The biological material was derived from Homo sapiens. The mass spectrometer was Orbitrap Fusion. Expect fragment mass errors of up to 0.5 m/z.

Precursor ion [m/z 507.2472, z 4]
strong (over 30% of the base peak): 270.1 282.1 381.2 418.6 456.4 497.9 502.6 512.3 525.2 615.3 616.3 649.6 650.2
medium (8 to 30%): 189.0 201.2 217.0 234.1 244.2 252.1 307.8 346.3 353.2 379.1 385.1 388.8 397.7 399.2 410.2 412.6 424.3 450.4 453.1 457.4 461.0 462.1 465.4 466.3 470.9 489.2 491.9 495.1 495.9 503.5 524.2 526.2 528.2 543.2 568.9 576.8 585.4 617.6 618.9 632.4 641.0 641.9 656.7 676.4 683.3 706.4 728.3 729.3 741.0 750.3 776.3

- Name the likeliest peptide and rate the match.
  R[Label:13C(6)15N(4)]DAGDK[Label:13C(6)15N(2)]DK[Label:13C(6)15N(2)]EQELSEEDK[Label:13C(6)15N(2)] (0.99)

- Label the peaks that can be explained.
  y(2)-H2O 252.1, y(2) 270.1, b(2) 282.1, b(3) 353.2, b(7) 2+ 388.8, y(3) 399.2, b(4) 410.2, b(9)-H2O 2+ 512.3, b(5) 525.2, b(5) 13C 526.2, y(4) 528.2, b(10) 2+ 585.4, y(5) 615.3, y(5) 13C 616.3, b(11) 2+ 650.2, y(11) 2+ 683.3, b(12) 2+ 706.4, y(6) 728.3, b(7) 776.3

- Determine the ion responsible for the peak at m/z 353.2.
  m/z 353.2, ion b(3), the first 3 residues (RDA), charge 1+.